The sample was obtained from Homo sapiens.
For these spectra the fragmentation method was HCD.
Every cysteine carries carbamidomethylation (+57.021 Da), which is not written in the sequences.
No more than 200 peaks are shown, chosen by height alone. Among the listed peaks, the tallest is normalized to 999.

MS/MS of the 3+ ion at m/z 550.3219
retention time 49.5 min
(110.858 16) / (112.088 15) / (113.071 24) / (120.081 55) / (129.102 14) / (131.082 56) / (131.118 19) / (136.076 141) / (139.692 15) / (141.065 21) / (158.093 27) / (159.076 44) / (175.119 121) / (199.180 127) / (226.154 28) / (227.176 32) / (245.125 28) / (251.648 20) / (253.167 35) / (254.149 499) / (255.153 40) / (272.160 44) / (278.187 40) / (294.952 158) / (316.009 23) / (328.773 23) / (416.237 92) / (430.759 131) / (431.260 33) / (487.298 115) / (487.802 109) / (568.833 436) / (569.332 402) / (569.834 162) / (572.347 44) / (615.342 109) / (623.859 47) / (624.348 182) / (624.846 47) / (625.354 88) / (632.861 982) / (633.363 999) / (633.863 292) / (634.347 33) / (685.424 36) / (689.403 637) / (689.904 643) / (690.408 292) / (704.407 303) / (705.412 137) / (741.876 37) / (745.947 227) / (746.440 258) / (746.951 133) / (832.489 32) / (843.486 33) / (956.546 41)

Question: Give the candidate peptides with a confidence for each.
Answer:
#1 GTLIQYIRPVFVSR (very strong)

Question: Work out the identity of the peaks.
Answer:
- 112.088: immonium R-NH3
- 120.081: immonium F
- 131.082: a2
- 136.076: immonium Y
- 141.065: b2-H2O
- 158.093: y1-NH3
- 159.076: b2
- 175.119: y1
- 199.180: LI-CO internal
- 227.176: LI internal
- 245.125: y2-NH3
- 254.149: b3-H2O
- 255.153: b3-H2O 13C
- 272.160: b3
- 430.759: y7²⁺
- 431.260: y7²⁺ 13C
- 487.298: y8²⁺
- 487.802: y8²⁺ 13C
- 568.833: y9²⁺
- 569.332: y9²⁺ 13C
- 569.834: y9²⁺ 13C2
- 623.859: y10-H2O²⁺
- 624.348: y10-NH3²⁺
- 624.846: y10-NH3²⁺ 13C
- 632.861: y10²⁺
- 633.363: y10²⁺ 13C
- 633.863: y10²⁺ 13C2
- 689.403: y11²⁺
- 689.904: y11²⁺ 13C
- 690.408: y11²⁺ 13C2
- 704.407: y6
- 705.412: y6 13C
- 745.947: y12²⁺
- 843.486: y7-NH3

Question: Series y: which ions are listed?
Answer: y1, y6, y7, y8, y9, y10, y11 and y12.

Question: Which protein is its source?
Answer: Lysophosphatidylcholine acyltransferase 1 (LPCAT1, Q8NF37), residues 164 to 177.